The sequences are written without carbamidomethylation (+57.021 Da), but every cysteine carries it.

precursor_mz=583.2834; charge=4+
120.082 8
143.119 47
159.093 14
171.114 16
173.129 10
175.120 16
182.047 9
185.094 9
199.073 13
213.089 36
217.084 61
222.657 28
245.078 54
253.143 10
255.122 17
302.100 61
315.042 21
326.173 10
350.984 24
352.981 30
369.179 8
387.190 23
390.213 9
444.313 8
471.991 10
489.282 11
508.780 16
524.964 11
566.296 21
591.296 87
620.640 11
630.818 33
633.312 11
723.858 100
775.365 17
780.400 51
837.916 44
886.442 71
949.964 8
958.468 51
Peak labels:
175.12	y1 +R
222.66	y3²⁺ +LR
508.78	y8²⁺
566.30	y9²⁺ +D
630.82	y10²⁺ +E
723.86	y11²⁺ +W
780.40	y12²⁺ +I
837.92	y13²⁺ +D
886.44	y14²⁺ +P
591.30	y14³⁺
958.47	y16²⁺ +GS
245.08	b2 +DE
302.10	b3 +G
949.96	y16-NH3²⁺
217.08	a2
143.12	internal-GI-CO
171.11	internal-GI
185.09	internal-SP
213.09	internal-PD
326.17	internal-PDI
159.09	imm W
Possible sequences:
  DEGIGSPDIWEDEKAEDLRR, 0.99
Chemical formula: C98H152N28O38
Mass error: +9.5 ppm
Explained intensity: 76%
Cleavages seen: 12 of 19
From protein: Transcription factor AP-4 (TFAP4, Q01664)
Location: 134-153
Organism: Homo sapiens
Observed mass: 2329.104 Da
Residues whose order the peaks leave open: D1-E2, G5-S6, E13-D17, L18-R19

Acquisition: The sample material stems from Homo sapiens. Proteins were proteolysed with trypsin. For these spectra the fragmentation method was HCD.